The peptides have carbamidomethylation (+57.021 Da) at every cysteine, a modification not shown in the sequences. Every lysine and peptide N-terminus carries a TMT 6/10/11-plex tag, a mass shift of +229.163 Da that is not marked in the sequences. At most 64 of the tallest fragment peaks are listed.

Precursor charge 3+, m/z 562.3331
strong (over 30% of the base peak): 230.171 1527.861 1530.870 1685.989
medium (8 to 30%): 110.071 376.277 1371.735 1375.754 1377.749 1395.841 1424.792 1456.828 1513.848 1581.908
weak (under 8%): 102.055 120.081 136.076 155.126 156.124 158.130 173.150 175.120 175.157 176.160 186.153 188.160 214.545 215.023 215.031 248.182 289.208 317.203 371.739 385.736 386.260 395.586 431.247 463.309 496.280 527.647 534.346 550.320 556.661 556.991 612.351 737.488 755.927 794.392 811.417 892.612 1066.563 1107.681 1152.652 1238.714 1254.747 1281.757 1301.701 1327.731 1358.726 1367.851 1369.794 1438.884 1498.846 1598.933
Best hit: SNFSEKASK
Assignment confidence: 0.90
Other possibilities: n/a
Modified residues: only the fixed ones
Error: +0.6 ppm
Share of listed intensity explained: 21%
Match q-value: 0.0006
Protein: E3 SUMO-protein ligase RanBP2 (RANBP2, P49792)
Residues: 1843-1851
Precursor neutral mass: 1683.977 Da
Residues the ladder does not order: S4-E5
Peak identities: 376.28 y1 +K, 463.31 y2 +S, 534.35 y3 +A, 1107.68 y6 +SEK, 1254.75 y7 +F, 317.20 b1 +S, 431.25 b2 +N, 794.39 b5 +FSE, 289.21 a1, 550.32 a3, 556.66 precursor-NH3+++, 102.06 E immonium, 120.08 F immonium, 230.17 intact tag, 556.99 precursor-NH3+++ iso1

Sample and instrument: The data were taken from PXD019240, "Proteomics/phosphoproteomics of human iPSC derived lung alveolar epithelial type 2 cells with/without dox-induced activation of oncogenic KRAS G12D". Taxonomy: Homo sapiens. The sample: strain: iPSC line with NKX2-1 GFP and SFTPC tdTomato reporters; material: iPSC-derived alveolar epithelial type 2 cells; genotype: doxycycline-inducible KRAS G12D in AAVS1; extract: whole proteome; tmt mix: doxycycline vs vehicle. Cleavage enzyme: trypsin. Data were collected on Q Exactive HF-X. These are deconvoluted peaks, so an ion of higher charge, the precursor included, can appear at its 1+ m/z.